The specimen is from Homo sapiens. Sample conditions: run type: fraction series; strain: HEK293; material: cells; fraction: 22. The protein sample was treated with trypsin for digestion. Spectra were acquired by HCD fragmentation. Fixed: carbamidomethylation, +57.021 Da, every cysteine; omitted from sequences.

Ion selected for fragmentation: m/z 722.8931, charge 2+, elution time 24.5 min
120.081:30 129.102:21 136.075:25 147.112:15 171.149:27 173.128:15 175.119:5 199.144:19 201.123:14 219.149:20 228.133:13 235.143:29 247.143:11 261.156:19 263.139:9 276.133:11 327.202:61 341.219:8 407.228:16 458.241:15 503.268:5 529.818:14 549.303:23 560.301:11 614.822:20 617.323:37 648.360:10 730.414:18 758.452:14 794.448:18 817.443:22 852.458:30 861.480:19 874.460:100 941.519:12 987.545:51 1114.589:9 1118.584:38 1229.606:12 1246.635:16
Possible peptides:
1. VVQMLGSLGGQ[+0.9840]INK, 0.85
2. VVQMLGSLGGQIN[+0.9840]K, 0.15
The peaks do not settle the modification site.
Modified residues: deamidation on Q11
Precursor mass error: -2.7 ppm
Protein match: DNA-dependent protein kinase catalytic subunit (PRKDC, P78527)
Location: 855-868
Species: Homo sapiens
Order not fixed by the main ion series: G10-I12
Peaks accounted for for the first candidate: [(129.102, "y1-H2O"), (147.112, "y1"), (171.149, "a2"), (173.128, "internal SL-CO"), (199.144, "b2"), (201.123, "internal SL"), (228.133, "internal VQ"), (261.156, "y2"), (327.202, "b3"), (458.241, "b4"), (560.301, "y5"), (614.822, "y12-H2O²⁺"), (617.323, "y6"), (730.414, "y7"), (817.443, "y8"), (874.460, "y9"), (987.545, "y10"), (1118.584, "y11"), (1229.606, "y12-NH3"), (1246.635, "y12")]